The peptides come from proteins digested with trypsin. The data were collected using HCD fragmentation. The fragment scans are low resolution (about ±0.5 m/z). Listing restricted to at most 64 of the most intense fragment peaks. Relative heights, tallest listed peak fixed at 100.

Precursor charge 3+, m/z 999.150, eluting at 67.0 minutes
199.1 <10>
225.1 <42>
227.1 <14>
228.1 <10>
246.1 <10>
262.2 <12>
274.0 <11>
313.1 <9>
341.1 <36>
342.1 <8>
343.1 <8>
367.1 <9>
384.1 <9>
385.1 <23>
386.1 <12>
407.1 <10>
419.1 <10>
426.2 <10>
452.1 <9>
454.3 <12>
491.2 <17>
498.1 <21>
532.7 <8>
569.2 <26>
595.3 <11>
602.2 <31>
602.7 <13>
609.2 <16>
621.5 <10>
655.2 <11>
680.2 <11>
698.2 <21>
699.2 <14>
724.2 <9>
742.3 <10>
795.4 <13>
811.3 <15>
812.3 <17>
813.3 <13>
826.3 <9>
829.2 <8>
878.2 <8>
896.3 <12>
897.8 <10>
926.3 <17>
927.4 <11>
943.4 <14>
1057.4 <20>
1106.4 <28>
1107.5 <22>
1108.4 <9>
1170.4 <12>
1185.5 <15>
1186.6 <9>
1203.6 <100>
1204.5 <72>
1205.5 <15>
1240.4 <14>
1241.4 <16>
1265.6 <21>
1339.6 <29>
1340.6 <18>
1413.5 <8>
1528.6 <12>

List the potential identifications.
- SHC(+57.02)IAEIDKDAVPENLPPLTADFAEDK (99%)

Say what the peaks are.
1203.6 -> y11, 1204.5 -> y11 isotope, 225.1 -> b2, 602.2 -> y11 2+, 1339.6 -> b12, 1106.4 -> y10, 569.2 -> b5, 385.1 -> b3, 1107.5 -> y10 isotope, 698.2 -> b6, 498.1 -> b4, 1340.6 -> b12 isotope, 926.3 -> b8, 609.2 -> y5, 811.3 -> b7, 1240.4 -> b11, 795.4 -> y7, 896.3 -> y8, 262.2 -> y2, 927.4 -> b8 isotope, 680.2 -> b6-H2O, 724.2 -> y6, 367.1 -> b3-H2O